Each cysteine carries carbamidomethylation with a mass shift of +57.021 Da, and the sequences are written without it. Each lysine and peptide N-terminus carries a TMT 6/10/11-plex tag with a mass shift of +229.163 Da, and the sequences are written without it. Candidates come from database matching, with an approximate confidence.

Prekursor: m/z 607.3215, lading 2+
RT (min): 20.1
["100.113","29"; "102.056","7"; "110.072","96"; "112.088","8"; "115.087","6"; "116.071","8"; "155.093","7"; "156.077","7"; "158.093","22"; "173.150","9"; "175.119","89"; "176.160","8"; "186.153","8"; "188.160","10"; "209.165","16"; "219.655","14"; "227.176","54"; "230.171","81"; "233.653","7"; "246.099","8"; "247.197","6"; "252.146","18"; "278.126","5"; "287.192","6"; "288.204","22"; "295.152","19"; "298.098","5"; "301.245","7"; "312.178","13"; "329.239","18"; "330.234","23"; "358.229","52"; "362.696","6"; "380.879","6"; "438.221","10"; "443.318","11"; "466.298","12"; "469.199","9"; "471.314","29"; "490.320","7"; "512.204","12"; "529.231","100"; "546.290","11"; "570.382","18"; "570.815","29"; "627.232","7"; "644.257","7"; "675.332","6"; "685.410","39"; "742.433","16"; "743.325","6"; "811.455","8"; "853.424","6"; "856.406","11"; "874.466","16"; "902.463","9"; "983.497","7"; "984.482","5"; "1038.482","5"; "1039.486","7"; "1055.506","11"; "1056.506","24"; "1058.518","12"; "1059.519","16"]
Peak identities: 110.072: H immonium, 112.088: R-NH3 immonium, 158.093: y1-NH3, 175.119: y1, 230.171: whole tag, 295.152: y2-NH3, 298.098: int CH, 312.178: y2, 330.234: a1, 358.229: b1, 443.318: a2, 471.314: b2, 512.204: y4-NH3, 529.231: y4, 570.382: b3, 627.232: y5-NH3, 644.257: y5, 685.410: b4, 742.433: b5, 743.325: y6, 856.406: y7, 874.466: a6, 902.463: b6
Best hit: QLVDGCHR
Posterior probability: 99%
Error: +4.0 ppm; Bond coverage: 7 of 7; Protein match: Alpha-1-syntrophin (Snta1, Q61234); Position in protein: 393-400

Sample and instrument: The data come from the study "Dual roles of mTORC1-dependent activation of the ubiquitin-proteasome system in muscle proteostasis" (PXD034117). The material is from Mus musculus. Sample details: material: skeletal muscle. The digest was prepared with trypsin. Data acquired on Q Exactive HF.